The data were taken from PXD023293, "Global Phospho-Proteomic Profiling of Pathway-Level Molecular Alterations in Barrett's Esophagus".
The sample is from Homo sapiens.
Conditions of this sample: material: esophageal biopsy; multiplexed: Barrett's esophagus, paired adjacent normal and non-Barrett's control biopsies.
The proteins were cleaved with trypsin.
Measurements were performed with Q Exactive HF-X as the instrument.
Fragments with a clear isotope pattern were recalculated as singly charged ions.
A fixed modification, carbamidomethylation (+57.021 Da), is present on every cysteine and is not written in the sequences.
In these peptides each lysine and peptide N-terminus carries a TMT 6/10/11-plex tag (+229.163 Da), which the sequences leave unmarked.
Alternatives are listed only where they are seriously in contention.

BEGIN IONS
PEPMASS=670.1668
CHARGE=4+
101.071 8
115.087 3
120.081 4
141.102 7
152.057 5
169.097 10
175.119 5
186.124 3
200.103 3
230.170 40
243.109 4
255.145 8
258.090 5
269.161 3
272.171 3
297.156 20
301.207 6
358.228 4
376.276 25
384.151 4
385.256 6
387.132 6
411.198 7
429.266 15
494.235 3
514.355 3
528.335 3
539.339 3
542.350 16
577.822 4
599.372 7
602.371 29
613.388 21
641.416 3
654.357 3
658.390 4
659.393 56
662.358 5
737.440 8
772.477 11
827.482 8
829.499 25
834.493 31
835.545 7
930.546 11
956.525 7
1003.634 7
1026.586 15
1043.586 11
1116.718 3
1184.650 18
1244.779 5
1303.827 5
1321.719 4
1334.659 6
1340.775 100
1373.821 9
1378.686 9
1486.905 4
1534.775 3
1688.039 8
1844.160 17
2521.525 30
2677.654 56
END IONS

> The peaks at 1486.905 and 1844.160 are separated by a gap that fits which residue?
Taking the difference yields 357.255, in agreement with lysine (K) with a TMT 6/10/11-plex tag, residue mass 357.258.

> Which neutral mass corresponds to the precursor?
Subtract 1.00728 from the m/z and multiply the result by 4: 2676.638 Da.

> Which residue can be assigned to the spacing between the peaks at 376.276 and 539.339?
gap=163.063; residue=tyrosine (Y); residue mass=163.063

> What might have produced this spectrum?
TFKPAIQELKPPTYK
Match confidence: 0.99

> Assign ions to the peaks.
101.071 (Q immonium); 120.081 (F immonium); 230.170 (cleaved tag); 376.276 (y1); 539.339 (y2); 737.440 (y4); 829.499 (y10-NH3^2+); 834.493 (y5); 835.545 (b3); 1003.634 (b5); 1116.718 (b6); 1244.779 (b7); 1373.821 (b8); 1486.905 (b9); 1844.160 (b10); 2677.654 (precursor)

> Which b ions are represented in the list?
b3, b5, b6, b7, b8, b9 and b10.